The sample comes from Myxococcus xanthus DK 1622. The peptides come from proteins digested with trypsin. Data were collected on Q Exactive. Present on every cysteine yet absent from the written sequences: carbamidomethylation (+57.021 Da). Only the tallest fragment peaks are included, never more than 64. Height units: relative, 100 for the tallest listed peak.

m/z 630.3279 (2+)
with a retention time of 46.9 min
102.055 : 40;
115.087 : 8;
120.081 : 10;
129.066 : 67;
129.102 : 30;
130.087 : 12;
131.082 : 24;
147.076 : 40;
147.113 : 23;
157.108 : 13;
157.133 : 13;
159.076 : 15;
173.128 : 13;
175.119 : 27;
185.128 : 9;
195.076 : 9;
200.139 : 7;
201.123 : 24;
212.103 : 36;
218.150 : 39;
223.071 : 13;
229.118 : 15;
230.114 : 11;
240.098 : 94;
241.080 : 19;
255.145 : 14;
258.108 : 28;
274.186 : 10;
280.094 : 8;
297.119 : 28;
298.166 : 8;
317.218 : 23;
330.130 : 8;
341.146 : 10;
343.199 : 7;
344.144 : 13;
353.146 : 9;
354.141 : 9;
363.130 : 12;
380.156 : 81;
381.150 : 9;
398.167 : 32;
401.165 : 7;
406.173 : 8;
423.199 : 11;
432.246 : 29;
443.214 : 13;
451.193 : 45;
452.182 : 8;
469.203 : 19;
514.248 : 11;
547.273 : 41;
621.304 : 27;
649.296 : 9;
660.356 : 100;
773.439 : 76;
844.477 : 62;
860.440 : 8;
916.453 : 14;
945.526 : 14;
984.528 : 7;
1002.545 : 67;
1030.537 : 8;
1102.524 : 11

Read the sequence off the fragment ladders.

Precursor at m/z 630.3279 and 2+, hence neutral mass 1258.641 Da.

For the y series, read from the C-terminus and start from water plus a proton (19.018):
y1 147.113: +128.095 = K
y2 218.150: +71.037 = A
y3 317.218: +99.068 = V
y4 432.246: +115.028 = D
y5 547.273: +115.027 = D
y6 660.356: +113.083 = L/I
y7 773.439: +113.083 = L/I
y8 844.477: +71.038 = A
y9 945.526: +101.049 = T
y10 1002.545: +57.019 = G
Gap from the last y ion to MH+: 257.10 = possibly A + W, or E + Q (order not shown)

Together the steps give [257.10]GTALLDDVAK, with each open stretch written as its mass. L is written for L/I.

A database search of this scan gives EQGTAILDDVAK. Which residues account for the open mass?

257.10 = EQ (calculated 257.101)
Its calculated mass is 1258.640 Da, and the precursor gives 1258.641.

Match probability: 0.99
What each peak is: 102.055 a1 | 129.102 y1-H2O | 130.087 y1-NH3 | 131.082 internal GT-CO | 147.113 y1 | 157.133 internal AI-CO | 159.076 internal GT | 185.128 internal AI | 200.139 y2-H2O | 201.123 y2-NH3 | 218.150 y2 | 229.118 internal LD | 230.114 a2 | 240.098 b2-H2O | 241.080 b2-NH3 | 258.108 b2 | 297.119 b3-H2O | 317.218 y3 | 330.130 internal DDV | 343.199 internal GTAI | 344.144 internal LDD | 398.167 b4-H2O | 401.165 internal DDVA | 432.246 y4 | 443.214 internal LDDV | 469.203 b5-H2O | 547.273 y5 | 660.356 y6 | 773.439 y7 | 844.477 y8 | 945.526 y9 | 984.528 y10-H2O | 1002.545 y10